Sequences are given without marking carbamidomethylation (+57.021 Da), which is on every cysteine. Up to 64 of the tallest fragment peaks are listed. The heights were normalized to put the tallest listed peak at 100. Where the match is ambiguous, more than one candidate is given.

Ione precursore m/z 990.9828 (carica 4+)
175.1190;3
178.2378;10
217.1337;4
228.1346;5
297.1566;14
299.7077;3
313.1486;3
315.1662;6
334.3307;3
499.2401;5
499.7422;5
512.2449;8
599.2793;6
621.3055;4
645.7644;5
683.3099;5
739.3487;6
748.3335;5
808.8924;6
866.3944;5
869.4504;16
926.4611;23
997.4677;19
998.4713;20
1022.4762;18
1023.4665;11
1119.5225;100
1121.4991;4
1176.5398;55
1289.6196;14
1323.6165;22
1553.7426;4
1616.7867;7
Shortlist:
1. VQSPTNAANNPFLSSAPAQSQSIVDLFGPPADTN(deam)STTSK	55%
Observed mass: 3959.902 Da
Identified fragments:
175.1190;3 [unassigned]
178.2378;10 [unassigned]
217.1337;4 [unassigned]
228.1346;5 [b2]
297.1566;14 [b3-18]
299.7077;3 [unassigned]
313.1486;3 [int. QSP]
315.1662;6 [b3]
334.3307;3 [unassigned]
499.2401;5 [unassigned]
499.7422;5 [unassigned]
512.2449;8 [int. PAQSQ]
599.2793;6 [int. PAQSQS]
621.3055;4 [unassigned]
645.7644;5 [unassigned]
683.3099;5 [unassigned]
739.3487;6 [y7]
748.3335;5 [unassigned]
808.8924;6 [unassigned]
866.3944;5 [b9-17]
869.4504;16 [unassigned]
926.4611;23 [unassigned]
997.4677;19 [b10]
998.4713;20 [b10+i]
1022.4762;18 [y10]
1023.4665;11 [unassigned]
1119.5225;100 [y11]
1121.4991;4 [unassigned]
1176.5398;55 [y12]
1289.6196;14 [unassigned]
1323.6165;22 [y13]
1553.7426;4 [unassigned]
1616.7867;7 [unassigned]

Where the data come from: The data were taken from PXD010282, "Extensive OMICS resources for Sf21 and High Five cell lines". Species listed for the study: Spodoptera frugiperda and Trichoplusia ni. Sample details: strain: High Five; material: cells; extract: tryptic peptides, high pH reversed-phase prefractionated; method: MaxQuant Andromeda peak list, HCD FTMS. Digestion: trypsin. The peak lists were processed by MaxQuant, which moves fragments of known charge to their 1+ m/z.